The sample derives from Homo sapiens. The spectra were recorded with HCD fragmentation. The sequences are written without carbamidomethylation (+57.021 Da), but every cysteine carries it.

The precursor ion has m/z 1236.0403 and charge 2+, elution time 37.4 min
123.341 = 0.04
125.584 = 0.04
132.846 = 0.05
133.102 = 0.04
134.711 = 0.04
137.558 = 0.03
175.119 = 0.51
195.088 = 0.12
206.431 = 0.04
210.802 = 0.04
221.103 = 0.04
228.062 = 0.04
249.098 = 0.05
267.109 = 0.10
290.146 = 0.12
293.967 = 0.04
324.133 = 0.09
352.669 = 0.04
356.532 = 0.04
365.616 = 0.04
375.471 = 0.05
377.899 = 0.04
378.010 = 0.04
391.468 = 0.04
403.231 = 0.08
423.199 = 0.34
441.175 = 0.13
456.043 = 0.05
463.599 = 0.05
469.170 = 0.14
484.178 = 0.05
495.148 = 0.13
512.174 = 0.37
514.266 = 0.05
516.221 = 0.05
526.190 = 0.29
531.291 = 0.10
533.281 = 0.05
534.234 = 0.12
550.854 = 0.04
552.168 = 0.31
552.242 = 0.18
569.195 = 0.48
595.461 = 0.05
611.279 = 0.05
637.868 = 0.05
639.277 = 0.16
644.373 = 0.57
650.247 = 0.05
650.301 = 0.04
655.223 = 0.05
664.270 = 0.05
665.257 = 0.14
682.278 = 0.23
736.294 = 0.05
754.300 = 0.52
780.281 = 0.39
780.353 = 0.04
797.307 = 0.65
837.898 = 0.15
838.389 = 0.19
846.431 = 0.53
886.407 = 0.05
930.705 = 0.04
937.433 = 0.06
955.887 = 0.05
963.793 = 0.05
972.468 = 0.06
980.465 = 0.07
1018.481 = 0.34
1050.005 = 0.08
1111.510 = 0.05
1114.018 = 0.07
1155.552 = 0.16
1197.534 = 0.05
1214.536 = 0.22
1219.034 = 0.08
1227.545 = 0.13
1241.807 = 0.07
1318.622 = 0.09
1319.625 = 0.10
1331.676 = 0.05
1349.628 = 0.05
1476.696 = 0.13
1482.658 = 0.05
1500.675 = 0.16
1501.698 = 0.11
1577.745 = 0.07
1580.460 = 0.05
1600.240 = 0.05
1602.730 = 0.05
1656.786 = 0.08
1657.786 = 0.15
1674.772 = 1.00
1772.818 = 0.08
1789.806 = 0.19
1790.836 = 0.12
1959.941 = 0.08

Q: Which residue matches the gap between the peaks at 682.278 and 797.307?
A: That is a gap of 115.029, so it matches aspartate (D) (residue mass 115.027).

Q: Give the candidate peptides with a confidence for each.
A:
  [+43.0058]-SDEHGIDPTGTYHGDSDLQLDR	99%

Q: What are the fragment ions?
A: 175.119 -> y1, 195.088 -> int. HG, 228.062 -> b2-18, 249.098 -> int. EH-18, 267.109 -> int. EH, 290.146 -> y2, 324.133 -> int. EHG, 403.231 -> y3, 423.199 -> int. HGID, 484.178 -> a4, 512.174 -> b4, 514.266 -> y4-17, 531.291 -> y4, 569.195 -> b5, 644.373 -> y5, 664.270 -> b6-18, 682.278 -> b6, 780.353 -> y14-18(2+), 797.307 -> b7, 837.898 -> y15(2+), 846.431 -> y7, 886.407 -> y16-18(2+), 980.465 -> y18(2+), 1018.481 -> y9, 1155.552 -> y10, 1227.545 -> precursor-17(2+), 1318.622 -> y11, 1319.625 -> y11 13C, 1656.786 -> y15-18, 1657.786 -> y15-18 13C, 1674.772 -> y15, 1789.806 -> y16